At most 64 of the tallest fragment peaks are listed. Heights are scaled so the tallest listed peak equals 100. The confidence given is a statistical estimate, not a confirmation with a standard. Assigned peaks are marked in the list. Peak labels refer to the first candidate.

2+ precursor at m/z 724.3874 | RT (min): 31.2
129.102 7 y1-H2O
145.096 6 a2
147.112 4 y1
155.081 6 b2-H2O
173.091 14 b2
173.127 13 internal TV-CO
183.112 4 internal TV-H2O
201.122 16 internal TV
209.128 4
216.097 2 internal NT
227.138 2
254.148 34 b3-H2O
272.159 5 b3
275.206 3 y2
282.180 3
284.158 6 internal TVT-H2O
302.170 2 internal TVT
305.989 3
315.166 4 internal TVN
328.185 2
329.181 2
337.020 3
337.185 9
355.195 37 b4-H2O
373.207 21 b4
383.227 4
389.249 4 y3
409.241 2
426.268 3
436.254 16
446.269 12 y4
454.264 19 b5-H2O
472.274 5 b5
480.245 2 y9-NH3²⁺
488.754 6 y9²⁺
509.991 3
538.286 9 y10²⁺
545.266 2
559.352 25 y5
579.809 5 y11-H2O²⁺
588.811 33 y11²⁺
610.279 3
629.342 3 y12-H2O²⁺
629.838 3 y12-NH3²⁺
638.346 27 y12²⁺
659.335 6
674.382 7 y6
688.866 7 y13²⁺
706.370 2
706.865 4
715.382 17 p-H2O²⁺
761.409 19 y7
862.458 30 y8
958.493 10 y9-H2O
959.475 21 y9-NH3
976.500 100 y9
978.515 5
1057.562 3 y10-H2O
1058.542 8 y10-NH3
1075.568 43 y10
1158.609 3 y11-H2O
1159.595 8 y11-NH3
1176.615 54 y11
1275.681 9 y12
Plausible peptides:
1. ATVTVNTSDLGNKK, probability 99%
Molecular formula: C60H106N18O23
Monoisotopic mass: 1446.7678 Da
Mass error: -5.2 ppm
Explained intensity: 90%
Bond coverage: 13 of 13
Protein match: Inositol 1,4,5-trisphosphate-gated calcium channel ITPR1 (ITPR1, Q14643)

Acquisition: Source species: Homo sapiens. Protein digestion was performed with trypsin. Peptides were fragmented with HCD.